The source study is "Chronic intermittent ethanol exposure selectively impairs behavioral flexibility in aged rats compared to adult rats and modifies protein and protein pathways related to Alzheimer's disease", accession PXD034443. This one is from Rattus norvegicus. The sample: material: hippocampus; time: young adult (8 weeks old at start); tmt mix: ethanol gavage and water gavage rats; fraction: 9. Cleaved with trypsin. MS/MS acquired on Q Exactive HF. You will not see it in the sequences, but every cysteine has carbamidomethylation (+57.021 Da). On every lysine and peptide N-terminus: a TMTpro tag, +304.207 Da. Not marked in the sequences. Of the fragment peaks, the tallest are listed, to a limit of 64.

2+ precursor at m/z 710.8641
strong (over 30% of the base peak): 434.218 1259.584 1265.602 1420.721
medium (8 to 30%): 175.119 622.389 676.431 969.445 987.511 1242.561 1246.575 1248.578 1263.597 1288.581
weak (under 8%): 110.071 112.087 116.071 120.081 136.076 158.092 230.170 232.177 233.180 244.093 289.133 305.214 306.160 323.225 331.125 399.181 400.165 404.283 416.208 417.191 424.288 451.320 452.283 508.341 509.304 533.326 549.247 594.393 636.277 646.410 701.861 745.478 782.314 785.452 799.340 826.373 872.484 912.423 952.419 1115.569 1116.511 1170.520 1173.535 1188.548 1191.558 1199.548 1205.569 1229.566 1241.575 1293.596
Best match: FGLYSDQMR
Probability: 99%
PTMs: only the fixed ones; Calculated mass: 1419.7141 Da; Share of listed intensity explained: 40%; Backbone bonds with an ion: 8 of 8; Organism: Rattus norvegicus; Stretches of unproven order: none
Peak labels:
m/z 1420.72: parent
m/z 434.22: y3
m/z 175.12: y1
m/z 987.51: b6
m/z 969.45: y8
m/z 622.39: b3
m/z 785.45: b4
m/z 136.08: Imm-Y
m/z 305.21: intact tag
m/z 452.28: b1
m/z 158.09: y1-NH3
m/z 509.30: b2
m/z 799.34: y6
m/z 1115.57: b7
m/z 289.13: y2-NH3
m/z 424.29: a1
m/z 594.39: a3
m/z 417.19: y3-NH3
m/z 872.48: b5
m/z 416.21: y3-H2O
m/z 306.16: y2
m/z 636.28: y5
m/z 112.09: Imm-R-NH3
m/z 912.42: y7
m/z 120.08: Imm-F
m/z 549.25: y4
m/z 952.42: y8-NH3
m/z 701.86: parent-H2O++
m/z 782.31: y6-NH3
m/z 331.13: int SDQ